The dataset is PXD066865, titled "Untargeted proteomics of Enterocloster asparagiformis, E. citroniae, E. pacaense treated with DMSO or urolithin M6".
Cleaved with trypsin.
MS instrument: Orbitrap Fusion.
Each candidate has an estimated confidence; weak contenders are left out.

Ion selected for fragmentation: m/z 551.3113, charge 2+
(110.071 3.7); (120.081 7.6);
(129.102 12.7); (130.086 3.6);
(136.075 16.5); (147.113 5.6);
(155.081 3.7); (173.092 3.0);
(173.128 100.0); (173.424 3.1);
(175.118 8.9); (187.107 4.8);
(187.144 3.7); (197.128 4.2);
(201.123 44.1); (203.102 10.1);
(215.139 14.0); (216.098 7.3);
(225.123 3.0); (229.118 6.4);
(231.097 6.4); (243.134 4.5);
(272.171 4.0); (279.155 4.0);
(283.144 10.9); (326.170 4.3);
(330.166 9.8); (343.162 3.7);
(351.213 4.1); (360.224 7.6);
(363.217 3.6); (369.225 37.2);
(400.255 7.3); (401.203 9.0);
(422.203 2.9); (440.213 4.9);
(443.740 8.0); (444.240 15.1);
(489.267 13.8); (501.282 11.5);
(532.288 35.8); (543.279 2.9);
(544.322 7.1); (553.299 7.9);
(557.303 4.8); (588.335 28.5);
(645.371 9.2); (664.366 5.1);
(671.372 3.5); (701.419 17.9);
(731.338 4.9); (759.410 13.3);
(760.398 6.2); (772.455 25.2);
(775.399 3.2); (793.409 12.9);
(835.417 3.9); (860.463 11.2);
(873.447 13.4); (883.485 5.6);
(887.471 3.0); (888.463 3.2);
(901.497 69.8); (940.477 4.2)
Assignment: TVEAIVENVK
How sure: 99%
PTMs: none; Molecular formula: C48H84N12O17; Monoisotopic mass: 1100.6077 Da; Mass error: +0.3 ppm; Bonds covered: 7 of 9; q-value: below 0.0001; Organism: Enterocloster hominis; Precursor neutral mass: 1100.608 Da; Residues the ladder does not order: T1-V2, N8-V9
Peaks accounted for: y1-H2O (129.102); y1-NH3 (130.086); y1 (147.113); a2 (173.128); b2 (201.123); int(VE) (229.118); b3 (330.166); int(VEN) (343.162); y6²⁺ (351.213); y3 (360.224); b4 (401.203); y4 (489.267); y5 (588.335); y6 (701.419); y7 (772.455); y8-H2O (883.485); y8 (901.497)
Likely also present: ELTNIYPPR, 2+, precursor 551.80. Ions: y1 (175.118); b2 (243.134); y2 (272.171); y3 (369.225); y4 (532.288); y5 (645.371); y6 (759.410); y7 (860.463)